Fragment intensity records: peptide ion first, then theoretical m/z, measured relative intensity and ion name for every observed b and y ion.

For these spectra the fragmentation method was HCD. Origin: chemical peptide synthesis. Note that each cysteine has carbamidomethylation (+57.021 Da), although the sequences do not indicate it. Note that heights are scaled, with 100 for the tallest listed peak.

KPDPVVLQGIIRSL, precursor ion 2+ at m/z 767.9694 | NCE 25
1. (226.1550;33) = b2
2. (341.1819;100) = b3
3. (703.9219;17) = y13²⁺
4. (1194.7568;67) = y11

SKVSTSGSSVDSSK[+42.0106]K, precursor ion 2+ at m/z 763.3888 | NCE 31
1. (147.1128;8) = y1
2. (216.1343;62) = b2
3. (315.2027;44) = b3
4. (317.2183;13) = y2
5. (402.2347;16) = b4
6. (404.2504;8) = y3
7. (491.2824;36) = y4
8. (503.2824;6) = b5
9. (590.3144;3) = b6
10. (606.3093;17) = y5
11. (647.3359;2) = b7
12. (705.3777;7) = y6
13. (719.8728;8) = y14²⁺
14. (734.3679;2) = b8
15. (792.4098;11) = y7
16. (879.4418;9) = y8
17. (920.4683;2) = b10
18. (936.4633;31) = y9
19. (1023.4953;42) = y10
20. (1035.4952;10) = b11
21. (1124.5430;34) = y11
22. (1211.5750;100) = y12
23. (1310.6434;47) = y13
24. (1379.6649;3) = b14

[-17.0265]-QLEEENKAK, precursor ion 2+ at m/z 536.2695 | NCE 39
1. (147.1128;100) = y1
2. (218.1499;91) = y2
3. (225.1234;96) = b2
4. (230.6475;2) = y4²⁺
5. (295.1689;3) = y5²⁺
6. (346.2449;46) = y3
7. (354.1660;52) = b3
8. (359.6901;6) = y6²⁺
9. (424.2114;8) = y7²⁺
10. (460.2878;53) = y4
11. (480.7535;3) = y8²⁺
12. (483.2086;14) = b4
13. (589.3304;47) = y5
14. (612.2512;4) = b5
15. (718.3730;46) = y6
16. (847.4156;23) = y7
17. (925.4261;6) = b8

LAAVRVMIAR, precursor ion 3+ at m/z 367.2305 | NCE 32
1. (175.1190;25) = y1
2. (185.1284;8) = b2
3. (246.1561;4) = y2
4. (359.2401;4) = y3
5. (373.2287;3) = y6²⁺
6. (422.7629;8) = y7²⁺
7. (458.2815;64) = y8²⁺
8. (490.2806;12) = y4
9. (493.8000;100) = y9²⁺
10. (589.3490;17) = y5
11. (741.4440;9) = b7

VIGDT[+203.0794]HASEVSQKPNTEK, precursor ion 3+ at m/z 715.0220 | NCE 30
1. (147.1128;8) = y1
2. (213.1598;28) = b2
3. (491.2460;5) = y4
4. (515.7800;5) = y9²⁺
5. (588.2988;100) = y5
6. (659.3359;14) = y12²⁺
7. (716.3937;25) = y6
8. (727.8654;30) = y13²⁺
9. (778.3835;60) = b13²⁺
10. (897.4312;19) = b7
11. (931.4843;26) = y8
12. (965.9531;7) = y16²⁺
13. (1030.5527;19) = y9
14. (1159.5953;15) = y10
15. (1246.6273;35) = y11
16. (1317.6644;28) = y12

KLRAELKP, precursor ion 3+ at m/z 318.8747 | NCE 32
1. (116.0706;100) = y1
2. (242.1863;5) = b2
3. (244.1656;2) = y2
4. (299.6872;1) = b5²⁺
5. (356.2292;1) = b6²⁺
6. (398.2874;1) = b3
7. (413.7609;4) = y7²⁺
8. (598.3671;14) = b5
9. (711.4512;33) = b6

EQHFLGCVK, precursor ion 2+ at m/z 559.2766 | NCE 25
1. (147.1128;12) = y1
2. (246.1812;4) = y2
3. (258.1085;12) = b2
4. (395.1674;21) = b3
5. (430.7260;100) = y7²⁺
6. (463.2333;29) = y4
7. (494.7553;8) = y8²⁺
8. (576.3174;33) = y5
9. (655.3198;8) = b5
10. (723.3858;50) = y6
11. (860.4447;46) = y7
12. (971.4404;8) = b8